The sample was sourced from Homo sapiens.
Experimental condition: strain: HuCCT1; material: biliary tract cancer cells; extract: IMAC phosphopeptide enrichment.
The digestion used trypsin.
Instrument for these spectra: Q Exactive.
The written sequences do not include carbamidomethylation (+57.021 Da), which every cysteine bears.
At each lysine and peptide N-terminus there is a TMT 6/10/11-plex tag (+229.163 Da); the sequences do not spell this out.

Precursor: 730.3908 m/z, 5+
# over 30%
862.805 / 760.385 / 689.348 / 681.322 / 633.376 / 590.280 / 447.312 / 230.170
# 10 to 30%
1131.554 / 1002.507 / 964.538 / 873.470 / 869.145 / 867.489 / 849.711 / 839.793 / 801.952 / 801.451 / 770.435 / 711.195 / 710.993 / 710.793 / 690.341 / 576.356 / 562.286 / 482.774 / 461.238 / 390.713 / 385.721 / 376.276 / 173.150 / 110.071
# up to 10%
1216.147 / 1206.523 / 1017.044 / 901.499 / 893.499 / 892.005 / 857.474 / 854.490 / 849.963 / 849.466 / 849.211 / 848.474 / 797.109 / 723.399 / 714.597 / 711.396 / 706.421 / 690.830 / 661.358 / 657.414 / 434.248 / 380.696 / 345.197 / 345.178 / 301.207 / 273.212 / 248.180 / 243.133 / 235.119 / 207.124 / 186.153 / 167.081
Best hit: ACEVALEEIKAET(ph)EKQSPPHGEAK (medium, 80%); alternatively ACEVALEEIKAETEKQS(ph)PPHGEAK (very low, 20%)
Species: Homo sapiens
Observed mass: 3646.918 Da
Peak assignments under the best match: y1 at 376.28, y2 at 447.31, y3 at 576.36, y4 at 633.38, y5 at 770.44, y5^2 at 385.72, y6 at 867.49, y6^2 at 434.25, y7 at 964.54, y7^2 at 482.77, y16^3 at 839.79, b1 at 301.21, b2 at 461.24, b3 at 590.28, b4 at 689.35, b5 at 760.39, b6 at 873.47, b7 at 1002.51, b8 at 1131.55, b10^2 at 801.45, b12^2 at 901.50, a1 at 273.21, a3 at 562.29, a4 at 661.36, parent-H3PO4^5 at 710.79, int PH-CO at 207.12, int PH at 235.12, int LE at 243.13, imm. H at 110.07, whole tag at 230.17, parent-H3PO4^5 isotope at 710.99, parent-H3PO4^5 2nd isotope at 711.20, parent-H3PO4^5 3rd isotope at 711.40, b10^2 isotope at 801.95